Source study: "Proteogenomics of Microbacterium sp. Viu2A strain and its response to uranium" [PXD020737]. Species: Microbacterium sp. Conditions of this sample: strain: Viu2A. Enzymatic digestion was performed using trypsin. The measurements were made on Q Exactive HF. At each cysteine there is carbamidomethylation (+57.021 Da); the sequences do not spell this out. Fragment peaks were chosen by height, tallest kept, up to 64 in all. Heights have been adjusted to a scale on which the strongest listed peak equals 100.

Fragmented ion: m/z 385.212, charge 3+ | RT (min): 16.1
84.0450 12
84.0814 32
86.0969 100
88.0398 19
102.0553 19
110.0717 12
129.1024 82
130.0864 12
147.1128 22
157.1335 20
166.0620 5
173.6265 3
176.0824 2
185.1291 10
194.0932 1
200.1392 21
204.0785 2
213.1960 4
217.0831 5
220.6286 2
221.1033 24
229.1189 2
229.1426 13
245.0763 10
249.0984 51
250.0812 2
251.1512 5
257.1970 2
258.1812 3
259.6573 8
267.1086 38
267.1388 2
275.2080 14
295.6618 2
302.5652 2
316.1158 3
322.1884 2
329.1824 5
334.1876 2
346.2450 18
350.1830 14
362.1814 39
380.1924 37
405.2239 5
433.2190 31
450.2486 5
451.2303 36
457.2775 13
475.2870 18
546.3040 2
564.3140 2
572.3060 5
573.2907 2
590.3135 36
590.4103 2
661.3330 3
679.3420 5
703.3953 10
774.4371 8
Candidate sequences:
1. EHLAIDEAKK: very strong, 99%
Molecular formula: C50H84N14O17 | Calculated mass: 1152.6139 Da | Backbone bonds with an ion: 8 of 9 | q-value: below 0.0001 | Protein: 30S ribosomal protein S2 (rpsB, A0ACD4B1K3) | Measured neutral mass: 1152.614 Da
Fragment annotation:
imm(E-H2O) 84.05
imm(K-NH3) 84.08
imm(L/I) 86.10
imm(D) 88.04
a1 102.06
imm(H) 110.07
y1-H2O 129.10
y1-NH3 130.09
y1 147.11
internal LA-CO 157.13
y3++ 173.63
internal LA 185.13
internal AK 200.14
internal DE-CO 217.08
internal ID 229.12
y4-H2O++ 229.14
internal DE 245.08
b2-H2O 249.10
internal HL 251.15
y2-H2O 257.20
y2-NH3 258.18
b2 267.11
y2 275.21
y5++ 295.66
internal DEA 316.12
internal HLA 322.19
internal EAK 329.18
y3 346.25
b3-H2O 362.18
b3 380.19
b4-H2O 433.22
b4 451.23
y4-H2O 457.28
y4 475.29
b5-H2O 546.30
b5 564.31
y5-H2O 572.31
y5-NH3 573.29
y5 590.31
b6-H2O 661.33
b6 679.34
y6 703.40
y7 774.44